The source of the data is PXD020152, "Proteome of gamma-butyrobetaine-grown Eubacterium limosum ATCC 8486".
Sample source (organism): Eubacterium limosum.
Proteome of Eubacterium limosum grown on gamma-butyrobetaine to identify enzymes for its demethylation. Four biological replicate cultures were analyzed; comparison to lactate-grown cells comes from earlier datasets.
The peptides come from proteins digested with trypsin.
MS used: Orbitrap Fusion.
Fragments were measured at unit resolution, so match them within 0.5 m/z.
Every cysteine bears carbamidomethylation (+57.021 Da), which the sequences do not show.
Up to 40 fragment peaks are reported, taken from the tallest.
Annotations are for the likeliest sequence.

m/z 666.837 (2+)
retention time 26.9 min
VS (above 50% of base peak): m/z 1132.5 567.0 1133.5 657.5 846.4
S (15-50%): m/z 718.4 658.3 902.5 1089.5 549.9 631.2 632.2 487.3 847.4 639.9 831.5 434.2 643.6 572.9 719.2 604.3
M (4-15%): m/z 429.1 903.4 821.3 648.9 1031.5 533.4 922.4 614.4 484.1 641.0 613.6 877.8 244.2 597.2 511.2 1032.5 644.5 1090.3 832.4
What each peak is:
y4: 434.2
b5-NH3: 484.1
y5: 533.4
y11^2: 567.0
b6-NH3: 597.2
y6: 604.3
b6: 614.4
p-H2O^2: 657.5
y8: 832.4
y9: 903.4
y11: 1132.5
y11 13C: 1133.5
Shortlist:
  SINDALN(+0.98)AVDATK [low]
  SIN(+0.98)DALNAVDATK [low]
Protein match: DUF1858 domain-containing protein (B2M23_14835, A0AAC9QW54); Position in protein: 59-71; Protein's organism: Eubacterium limosum; Neutral mass: 1331.659 Da